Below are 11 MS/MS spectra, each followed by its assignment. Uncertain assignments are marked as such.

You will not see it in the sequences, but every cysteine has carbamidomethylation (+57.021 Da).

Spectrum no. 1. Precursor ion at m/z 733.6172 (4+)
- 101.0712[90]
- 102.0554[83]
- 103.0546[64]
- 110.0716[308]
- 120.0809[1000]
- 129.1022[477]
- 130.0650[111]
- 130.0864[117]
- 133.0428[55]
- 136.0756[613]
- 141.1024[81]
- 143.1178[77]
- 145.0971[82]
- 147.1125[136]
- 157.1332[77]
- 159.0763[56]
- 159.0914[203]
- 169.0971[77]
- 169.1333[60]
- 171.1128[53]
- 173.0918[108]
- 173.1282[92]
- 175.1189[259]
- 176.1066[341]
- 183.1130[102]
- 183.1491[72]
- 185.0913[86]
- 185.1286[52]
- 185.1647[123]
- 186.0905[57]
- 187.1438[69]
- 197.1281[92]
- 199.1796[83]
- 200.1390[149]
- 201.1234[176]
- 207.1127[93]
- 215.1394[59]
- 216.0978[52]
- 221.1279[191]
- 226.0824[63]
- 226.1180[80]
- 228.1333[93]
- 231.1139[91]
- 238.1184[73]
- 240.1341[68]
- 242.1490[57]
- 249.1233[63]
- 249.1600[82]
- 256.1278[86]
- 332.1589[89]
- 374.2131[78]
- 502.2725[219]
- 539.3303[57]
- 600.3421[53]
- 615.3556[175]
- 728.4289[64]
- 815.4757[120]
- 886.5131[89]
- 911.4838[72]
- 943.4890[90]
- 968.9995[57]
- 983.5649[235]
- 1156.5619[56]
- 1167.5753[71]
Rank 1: FTTALSFYDGYRHEM(+15.99)LPASLIQAQR, probability 90%
Modifications: oxidation on M15; Molecular formula: C132H199N35O39S; Precursor mass error: +0.4 ppm; Matched intensity: 60%
Marked peaks:
  120.0809 immonium F
  136.0756 immonium Y
  110.0716 immonium H
  175.1189 y1
  983.5649 y9
  502.2725 y4
  221.1279 a2
  201.1234 int(LS)
  615.3556 y5
  815.4757 y7
  173.0918 int(TA)
  183.1130 int(LS-H2O)
  173.1282 int(LS-CO)
  231.1139 b2-H2O
  943.4890 y16++
  101.0712 immonium Q
  332.1589 b3-H2O
  886.5131 y8
  256.1278 int(PAS)
  102.0554 immonium E
  145.0971 int(TA-CO)
  141.1024 int(PA-CO)
  374.2131 y3
  157.1332 int(AL-CO)
  169.0971 int(PA)
  238.1184 int(PAS-H2O)
  911.4838 y16-CH4SO++
  249.1233 b2
  242.1490 int(IQ)
  159.0763 int(AS)
  185.1286 int(AL)

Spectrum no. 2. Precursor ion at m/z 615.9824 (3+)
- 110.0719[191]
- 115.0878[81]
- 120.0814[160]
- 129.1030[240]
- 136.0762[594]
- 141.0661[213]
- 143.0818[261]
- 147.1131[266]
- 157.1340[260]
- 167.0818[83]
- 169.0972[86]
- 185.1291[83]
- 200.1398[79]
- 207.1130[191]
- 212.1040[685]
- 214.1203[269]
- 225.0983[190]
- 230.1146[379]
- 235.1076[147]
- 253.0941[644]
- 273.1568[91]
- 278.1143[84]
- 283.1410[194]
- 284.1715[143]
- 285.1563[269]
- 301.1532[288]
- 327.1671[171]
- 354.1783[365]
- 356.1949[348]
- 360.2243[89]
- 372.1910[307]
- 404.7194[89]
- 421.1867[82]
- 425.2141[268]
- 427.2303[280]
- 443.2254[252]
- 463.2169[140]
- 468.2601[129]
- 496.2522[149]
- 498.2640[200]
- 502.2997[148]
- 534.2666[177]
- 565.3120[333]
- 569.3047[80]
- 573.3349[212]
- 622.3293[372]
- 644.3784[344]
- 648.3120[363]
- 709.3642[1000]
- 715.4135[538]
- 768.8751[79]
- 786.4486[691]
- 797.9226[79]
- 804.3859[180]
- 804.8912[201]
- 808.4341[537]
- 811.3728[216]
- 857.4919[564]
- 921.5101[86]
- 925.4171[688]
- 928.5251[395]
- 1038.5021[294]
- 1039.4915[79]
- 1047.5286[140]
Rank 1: PAHFNHADVAAAAAAAAAAK, probability 90%
Modifications: none; Molecular formula: C81H124N26O24; Precursor mass error: -1.5 ppm; Matched intensity: 21%
Marked peaks:
  786.4486 y10
  857.4919 y11
  715.4135 y9
  644.3784 y8
  147.1131 y1
  129.1030 y1-H2O
  573.3349 y7
  110.0719 immonium H
  120.0814 immonium F
  502.2997 y6
  360.2243 y4
  169.0972 b2
  200.1398 y2-H2O
Another precursor seems to contribute: DHPALNYNIVSGPPSHK, 3+, precursor 615.98. Ions: b2 253.0941, y2 284.1715, b4 421.1867, y4 468.2601, b5 534.2666, y5 565.3120, y6 622.3293, b6 648.3120, y7 709.3642, y8 808.4341, b7 811.3728, b8 925.4171, b9 1038.5021

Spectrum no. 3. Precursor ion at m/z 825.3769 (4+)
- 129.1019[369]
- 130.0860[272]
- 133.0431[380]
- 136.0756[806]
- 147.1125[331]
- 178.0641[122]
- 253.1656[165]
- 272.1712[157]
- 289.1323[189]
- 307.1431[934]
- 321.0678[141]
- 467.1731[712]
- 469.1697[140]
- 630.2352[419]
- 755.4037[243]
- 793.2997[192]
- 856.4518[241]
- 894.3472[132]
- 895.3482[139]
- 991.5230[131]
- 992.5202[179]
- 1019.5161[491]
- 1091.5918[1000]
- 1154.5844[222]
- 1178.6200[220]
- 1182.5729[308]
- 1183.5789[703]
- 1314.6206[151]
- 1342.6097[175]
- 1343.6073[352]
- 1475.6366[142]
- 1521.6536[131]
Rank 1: KFEHCNFNDVTTRLREN(+0.98)ELTYYCCK, probability 30% or KFEHCN(+0.98)FNDVTTRLRENELTYYCCK, probability 20% or KFEHCNFNDVTTRLRENELTYYCCK at M+1, probability 20% or KFEHCNFN(+0.98)DVTTRLRENELTYYCCK, probability 20%
Marked peaks (first sequence):
  307.1431 y2
  136.0756 immonium Y
  467.1731 y3
  630.2352 y4
  133.0431 immonium C(cam)
  129.1019 y1-H2O
  147.1125 y1
  130.0860 y1-NH3
  793.2997 y5
  289.1323 y2-H2O
  1475.6366 b12-H2O
  895.3482 y6 iso1
  894.3472 y6

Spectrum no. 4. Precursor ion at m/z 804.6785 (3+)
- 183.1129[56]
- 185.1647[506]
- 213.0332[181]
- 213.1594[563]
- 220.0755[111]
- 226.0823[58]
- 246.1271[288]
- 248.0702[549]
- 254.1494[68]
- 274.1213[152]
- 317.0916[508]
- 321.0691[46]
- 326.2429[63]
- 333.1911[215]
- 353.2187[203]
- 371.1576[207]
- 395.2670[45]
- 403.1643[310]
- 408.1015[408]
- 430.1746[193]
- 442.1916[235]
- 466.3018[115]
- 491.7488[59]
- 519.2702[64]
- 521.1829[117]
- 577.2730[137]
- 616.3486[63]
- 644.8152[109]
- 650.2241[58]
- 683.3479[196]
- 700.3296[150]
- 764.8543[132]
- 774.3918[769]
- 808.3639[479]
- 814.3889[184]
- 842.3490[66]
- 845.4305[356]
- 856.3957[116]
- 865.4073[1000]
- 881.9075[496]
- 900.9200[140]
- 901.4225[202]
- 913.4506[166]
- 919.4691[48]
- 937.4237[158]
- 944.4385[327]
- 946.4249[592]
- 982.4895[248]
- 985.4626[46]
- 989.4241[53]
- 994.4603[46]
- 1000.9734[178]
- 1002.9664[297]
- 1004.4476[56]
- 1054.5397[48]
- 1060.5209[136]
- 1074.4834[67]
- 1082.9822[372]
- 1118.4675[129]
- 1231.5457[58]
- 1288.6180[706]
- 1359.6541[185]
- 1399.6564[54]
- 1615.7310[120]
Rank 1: SCCLEFSESCGLHAPGTWWK, probability 99%
Modifications: only the fixed ones; Molecular formula: C105H150N28O32S3; Precursor mass error: +0.1 ppm; Matched intensity: 47%
Marked peaks:
  774.3918 y6
  946.4249 y16++
  248.0702 b2
  881.9075 y15++
  808.3639 y14++
  408.1015 b3
  1082.9822 y18++
  845.4305 y7
  403.1643 int(CLE)
  1002.9664 y17++
  246.1271 int(CL-CO)
  982.4895 y8
  333.1911 y2
  937.4237 y16-H2O++
  274.1213 int(CL)
  700.3296 y12++
  764.8543 y13++
  1615.7310 y14
  521.1829 b4
  220.0755 a2
  519.2702 y3
  491.7488 y8++
  650.2241 b5
  1399.6564 y12
  321.0691 int(CC)
  994.4603 y17-NH3++

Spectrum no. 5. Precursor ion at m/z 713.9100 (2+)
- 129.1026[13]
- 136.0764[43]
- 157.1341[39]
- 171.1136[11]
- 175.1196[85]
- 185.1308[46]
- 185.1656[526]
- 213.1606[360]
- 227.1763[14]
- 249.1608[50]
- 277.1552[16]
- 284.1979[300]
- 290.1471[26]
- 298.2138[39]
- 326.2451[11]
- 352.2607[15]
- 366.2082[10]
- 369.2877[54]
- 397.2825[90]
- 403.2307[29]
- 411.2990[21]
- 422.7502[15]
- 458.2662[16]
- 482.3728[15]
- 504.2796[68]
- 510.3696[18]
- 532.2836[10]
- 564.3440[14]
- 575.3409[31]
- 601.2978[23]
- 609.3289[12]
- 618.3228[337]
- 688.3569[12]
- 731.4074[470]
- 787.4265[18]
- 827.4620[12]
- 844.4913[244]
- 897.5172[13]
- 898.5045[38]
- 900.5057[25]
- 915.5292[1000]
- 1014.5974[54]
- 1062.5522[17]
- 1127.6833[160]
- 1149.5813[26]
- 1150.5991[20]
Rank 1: (+42.01)-EKLVALLNTLDR, probability 90%
Modifications: acetylation on the N-terminus; Molecular formula: C63H111N17O20; Precursor mass error: -9.6 ppm; Matched intensity: 90%
Marked peaks:
  915.5292 y8
  185.1656 int(LV-CO)
  731.4074 y6
  213.1606 int(LV)
  618.3228 y5
  284.1979 int(LVA)
  844.4913 y7
  1127.6833 y10
  397.2825 int(LVAL)
  175.1196 y1
  504.2796 y4
  1014.5974 y9
  185.1308 int(AL)
  157.1341 int(AL-CO)
  298.2138 int(ALL)
  898.5045 y8-NH3
  403.2307 y3
  290.1471 y2
  601.2978 y5-NH3
  458.2662 y8++
  422.7502 y7++
  227.1763 int(LL)
  564.3440 y10++
  897.5172 y8-H2O
  827.4620 y7-NH3
  171.1136 int(VA)
  366.2082 y6++

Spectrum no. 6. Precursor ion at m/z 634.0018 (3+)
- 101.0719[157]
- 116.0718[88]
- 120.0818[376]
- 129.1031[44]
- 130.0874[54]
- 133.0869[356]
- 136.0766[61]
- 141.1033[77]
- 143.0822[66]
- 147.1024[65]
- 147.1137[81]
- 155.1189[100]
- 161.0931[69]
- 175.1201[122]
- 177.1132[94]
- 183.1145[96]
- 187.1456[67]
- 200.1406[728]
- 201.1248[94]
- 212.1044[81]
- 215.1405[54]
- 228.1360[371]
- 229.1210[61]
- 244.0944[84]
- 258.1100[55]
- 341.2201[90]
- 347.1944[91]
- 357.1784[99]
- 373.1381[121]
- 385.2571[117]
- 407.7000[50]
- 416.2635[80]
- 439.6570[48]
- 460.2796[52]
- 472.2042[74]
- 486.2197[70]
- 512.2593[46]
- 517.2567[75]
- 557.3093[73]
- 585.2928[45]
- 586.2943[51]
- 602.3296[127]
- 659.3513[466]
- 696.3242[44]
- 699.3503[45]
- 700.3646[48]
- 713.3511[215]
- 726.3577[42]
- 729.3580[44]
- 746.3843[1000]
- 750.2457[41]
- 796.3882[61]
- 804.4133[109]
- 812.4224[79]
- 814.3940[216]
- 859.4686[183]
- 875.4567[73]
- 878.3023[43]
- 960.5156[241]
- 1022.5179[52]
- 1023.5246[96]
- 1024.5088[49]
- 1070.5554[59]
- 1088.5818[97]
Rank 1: NIIDQEVQTLSGGELQR, probability 99%
Modifications: none; Molecular formula: C79H134N24O30; Precursor mass error: +7.3 ppm; Matched intensity: 62%
Marked peaks:
  746.3843 y7
  200.1406 a2
  659.3513 y6
  228.1360 b2
  960.5156 y9
  713.3511 b6
  859.4686 y8
  101.0719 immonium Q
  602.3296 y5
  175.1201 y1
  373.1381 int(DQE)
  357.1784 int(IDQ)
  1088.5818 y10
  1023.5246 b9-H2O
  183.1145 int(LS-H2O)
  201.1248 int(LS)
  341.2201 b3
  244.0944 int(DQ)
  416.2635 y3
  812.4224 b7
  472.2042 int(DQEV)
  486.2197 int(IDQE)
  187.1456 int(TL-CO)
  229.1210 int(ID)
  258.1100 int(QE)
  215.1405 int(TL)
  1024.5088 b9-NH3
  729.3580 y7-NH3
  696.3242 b6-NH3

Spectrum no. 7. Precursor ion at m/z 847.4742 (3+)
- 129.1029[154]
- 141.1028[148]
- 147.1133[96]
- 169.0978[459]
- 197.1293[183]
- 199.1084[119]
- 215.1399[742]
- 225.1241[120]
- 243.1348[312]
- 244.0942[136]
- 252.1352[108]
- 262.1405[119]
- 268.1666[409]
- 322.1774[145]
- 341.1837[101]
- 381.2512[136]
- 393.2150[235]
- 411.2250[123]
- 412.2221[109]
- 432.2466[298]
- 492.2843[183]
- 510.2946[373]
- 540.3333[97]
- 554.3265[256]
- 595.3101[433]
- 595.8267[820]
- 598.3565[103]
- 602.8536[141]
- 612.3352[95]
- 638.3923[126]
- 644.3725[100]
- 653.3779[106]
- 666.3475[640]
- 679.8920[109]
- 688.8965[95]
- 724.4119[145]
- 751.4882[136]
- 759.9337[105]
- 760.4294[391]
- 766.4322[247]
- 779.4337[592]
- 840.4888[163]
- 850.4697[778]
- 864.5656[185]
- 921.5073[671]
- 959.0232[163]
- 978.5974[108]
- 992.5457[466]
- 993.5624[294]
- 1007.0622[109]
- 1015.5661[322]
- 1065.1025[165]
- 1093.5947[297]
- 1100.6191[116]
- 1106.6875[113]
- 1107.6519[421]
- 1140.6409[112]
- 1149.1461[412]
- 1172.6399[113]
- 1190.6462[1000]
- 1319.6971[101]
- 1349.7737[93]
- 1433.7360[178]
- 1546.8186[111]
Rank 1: (+42.01)-ISGLNVLRVINEPTAAALAYGLDK, probability 99%
Modifications: acetylation on the N-terminus; Molecular formula: C114H190N30O35; Precursor mass error: -0.1 ppm; Matched intensity: 56%
Marked peaks:
  1190.6462 y12
  595.8267 y12++
  850.4697 y8
  215.1399 a2
  921.5073 y9
  666.3475 y6
  779.4337 y7
  992.5457 y10
  595.3101 y5
  243.1348 b2
  432.2466 y4
  1093.5947 y11
  766.4322 b14-NH3++
  1433.7360 y14
  129.1029 y1-H2O
  602.8536 b11-NH3++
  244.0942 int(NE)
  225.1241 b2-H2O
  199.1084 int(PT)
  262.1405 y2
  1172.6399 y12-H2O
  1140.6409 y22-H2O++
  1546.8186 y15
  412.2221 int(PTAAA)
  1319.6971 y13
  341.1837 int(PTAA)
  147.1133 y1

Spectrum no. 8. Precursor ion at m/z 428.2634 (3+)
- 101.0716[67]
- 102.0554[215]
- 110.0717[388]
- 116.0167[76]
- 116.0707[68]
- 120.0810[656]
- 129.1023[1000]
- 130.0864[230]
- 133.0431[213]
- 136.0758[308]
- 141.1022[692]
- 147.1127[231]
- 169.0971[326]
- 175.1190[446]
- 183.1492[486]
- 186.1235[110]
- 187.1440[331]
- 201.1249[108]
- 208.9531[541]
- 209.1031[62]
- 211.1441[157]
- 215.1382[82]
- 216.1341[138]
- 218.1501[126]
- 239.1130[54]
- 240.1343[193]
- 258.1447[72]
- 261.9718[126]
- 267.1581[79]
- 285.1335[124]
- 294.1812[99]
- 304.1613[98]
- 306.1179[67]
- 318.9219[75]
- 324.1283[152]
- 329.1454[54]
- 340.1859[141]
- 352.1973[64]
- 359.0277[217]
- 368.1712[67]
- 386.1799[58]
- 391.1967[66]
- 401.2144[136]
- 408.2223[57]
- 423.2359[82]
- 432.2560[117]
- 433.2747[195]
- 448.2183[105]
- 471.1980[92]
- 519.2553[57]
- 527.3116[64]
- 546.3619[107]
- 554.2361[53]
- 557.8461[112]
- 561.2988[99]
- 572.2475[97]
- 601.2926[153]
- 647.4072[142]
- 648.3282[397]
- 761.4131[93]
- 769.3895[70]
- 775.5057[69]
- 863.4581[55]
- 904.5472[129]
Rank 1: PAPIEKTISKAK, probability 99%
Modifications: none; Molecular formula: C58H103N15O17; Precursor mass error: +2.1 ppm; Matched intensity: 34%
Marked peaks:
  129.1023 y1-H2O
  141.1022 a2
  169.0971 b2
  147.1127 y1
  130.0864 y1-NH3
  102.0554 immonium E
  433.2747 y4
  647.4072 y6
  340.1859 int(PIE)
  904.5472 y8
  218.1501 y2
  557.8461 y10++
  201.1249 y2-NH3
  546.3619 y5
  775.5057 y7
Another precursor seems to contribute: TFHADICTLSEKER, 4+, precursor 427.46. Ions: y1 175.1190, y2 304.1613, b3 386.1799, y3 432.2560, y4 561.2988, b5 572.2475, y5 648.3282, y6 761.4131

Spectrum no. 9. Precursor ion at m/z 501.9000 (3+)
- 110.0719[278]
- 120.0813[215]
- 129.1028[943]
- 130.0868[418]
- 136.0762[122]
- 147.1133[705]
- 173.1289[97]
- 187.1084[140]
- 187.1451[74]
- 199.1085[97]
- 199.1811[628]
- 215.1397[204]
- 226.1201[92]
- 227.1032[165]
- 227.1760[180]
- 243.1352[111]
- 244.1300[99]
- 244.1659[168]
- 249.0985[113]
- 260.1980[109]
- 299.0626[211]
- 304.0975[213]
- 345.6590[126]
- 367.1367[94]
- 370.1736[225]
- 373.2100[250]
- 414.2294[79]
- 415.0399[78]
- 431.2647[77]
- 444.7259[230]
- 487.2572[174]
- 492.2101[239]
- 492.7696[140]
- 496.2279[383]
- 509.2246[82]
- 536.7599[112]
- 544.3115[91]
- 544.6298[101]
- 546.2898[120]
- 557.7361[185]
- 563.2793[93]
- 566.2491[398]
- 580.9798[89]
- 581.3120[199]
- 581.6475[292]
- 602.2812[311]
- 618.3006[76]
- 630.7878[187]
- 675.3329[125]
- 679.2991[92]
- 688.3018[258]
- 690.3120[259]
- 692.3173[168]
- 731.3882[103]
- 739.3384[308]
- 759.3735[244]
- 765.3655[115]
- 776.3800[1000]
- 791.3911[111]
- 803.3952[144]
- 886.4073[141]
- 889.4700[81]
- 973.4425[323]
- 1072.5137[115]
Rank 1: KDGMVSFHDNPEK, probability 99%
Modifications: none; Molecular formula: C64H98N18O22S; Precursor mass error: -2.8 ppm; Matched intensity: 53%
Marked peaks:
  129.1028 y1-H2O
  147.1133 y1
  130.0868 y1-NH3
  566.2491 b10++
  496.2279 precursor-NH3+++
  973.4425 y8
  602.2812 y5
  739.3384 y6
  110.0719 immonium H
  688.3018 y12++
  373.2100 y3
  370.1736 y6++
  120.0813 immonium F
  304.0975 int(DGM)
  630.7878 y11++
  557.7361 b10-NH3++
  487.2572 y4
  227.1032 b2-NH3
  886.4073 y7
  187.1084 y3++
  765.3655 b7
  1072.5137 y9
  536.7599 y9++
  244.1300 b2
  367.1367 int(HDN)
  679.2991 b12++
  226.1201 b2-H2O
  509.2246 b9++
  618.3006 b6

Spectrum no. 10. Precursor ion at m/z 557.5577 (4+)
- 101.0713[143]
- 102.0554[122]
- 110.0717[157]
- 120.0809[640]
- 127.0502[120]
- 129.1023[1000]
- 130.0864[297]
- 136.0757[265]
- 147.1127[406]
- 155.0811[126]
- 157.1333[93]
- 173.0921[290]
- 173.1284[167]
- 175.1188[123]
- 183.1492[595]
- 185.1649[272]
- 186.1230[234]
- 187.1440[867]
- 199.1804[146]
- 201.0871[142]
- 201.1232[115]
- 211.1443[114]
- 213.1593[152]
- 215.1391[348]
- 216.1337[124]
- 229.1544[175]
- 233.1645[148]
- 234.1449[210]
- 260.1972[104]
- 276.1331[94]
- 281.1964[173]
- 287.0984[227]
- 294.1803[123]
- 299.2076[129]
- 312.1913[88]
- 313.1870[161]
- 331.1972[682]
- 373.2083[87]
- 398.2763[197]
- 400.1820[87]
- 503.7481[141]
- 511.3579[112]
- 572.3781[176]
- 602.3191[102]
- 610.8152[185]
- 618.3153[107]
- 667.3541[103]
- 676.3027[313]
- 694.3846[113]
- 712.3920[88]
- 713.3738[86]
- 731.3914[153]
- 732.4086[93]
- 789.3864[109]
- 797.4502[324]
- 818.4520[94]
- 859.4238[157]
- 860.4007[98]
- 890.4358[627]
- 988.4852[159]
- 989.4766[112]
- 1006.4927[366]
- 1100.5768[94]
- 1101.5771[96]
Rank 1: GKLVIN(+0.98)GNPITIFQERDPSK, probability 80% or GKLVINGN(+0.98)PITIFQERDPSK, probability 20%
The peaks do not settle the modification site.
Marked peaks (first sequence):
  129.1023 y1-H2O
  331.1972 y3
  120.0809 immonium F
  147.1127 y1
  1006.4927 y8
  797.4502 b8
  130.0864 y1-NH3
  186.1230 b2
  287.0984 int(N(+0.98)GN)
  234.1449 y2
  398.2763 b4
  610.8152 y10++
  281.1964 b3-H2O
  313.1870 y3-H2O
  988.4852 y8-H2O
  859.4238 y7
  101.0713 immonium Q
  503.7481 y8++
  299.2076 b3
  216.1337 y2-H2O
  294.1803 int(PIT-H2O)
  102.0554 immonium E
  989.4766 y8-NH3
  511.3579 b5
  667.3541 y11++
  602.3191 y5
  1101.5771 y9-H2O
  312.1913 int(PIT)
  400.1820 int(IN(+0.98)GN)

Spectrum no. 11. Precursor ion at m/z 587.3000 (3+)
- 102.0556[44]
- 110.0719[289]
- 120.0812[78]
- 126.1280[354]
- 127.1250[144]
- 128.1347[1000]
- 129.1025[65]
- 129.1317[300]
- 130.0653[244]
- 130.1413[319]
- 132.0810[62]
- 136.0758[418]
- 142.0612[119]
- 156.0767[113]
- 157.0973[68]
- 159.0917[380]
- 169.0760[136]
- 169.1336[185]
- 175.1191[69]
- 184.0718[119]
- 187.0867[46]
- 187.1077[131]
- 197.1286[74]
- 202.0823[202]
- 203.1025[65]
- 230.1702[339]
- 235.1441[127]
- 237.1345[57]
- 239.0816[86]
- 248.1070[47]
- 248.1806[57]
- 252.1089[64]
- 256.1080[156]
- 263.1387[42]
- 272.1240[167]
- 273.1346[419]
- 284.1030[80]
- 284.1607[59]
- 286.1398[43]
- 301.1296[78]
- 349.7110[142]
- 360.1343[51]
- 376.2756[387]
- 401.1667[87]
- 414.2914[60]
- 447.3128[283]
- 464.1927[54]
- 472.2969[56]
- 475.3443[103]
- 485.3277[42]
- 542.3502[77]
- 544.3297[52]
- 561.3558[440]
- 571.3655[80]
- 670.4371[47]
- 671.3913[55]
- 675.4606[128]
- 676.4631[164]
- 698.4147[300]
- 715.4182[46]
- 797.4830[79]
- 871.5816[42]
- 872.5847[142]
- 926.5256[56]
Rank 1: NWYVDGVEVHNAKTK, probability 60% or something unlisted, probability 40%
Marked peaks:
  273.1346 a2
  136.0758 immonium Y
  159.0917 immonium W
  110.0719 immonium H
  284.1030 b2-NH3
  301.1296 b2
  129.1025 y1-H2O
  464.1927 b3
  102.0556 immonium E

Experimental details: The sample was sourced from Homo sapiens. Fragmentation was carried out by HCD.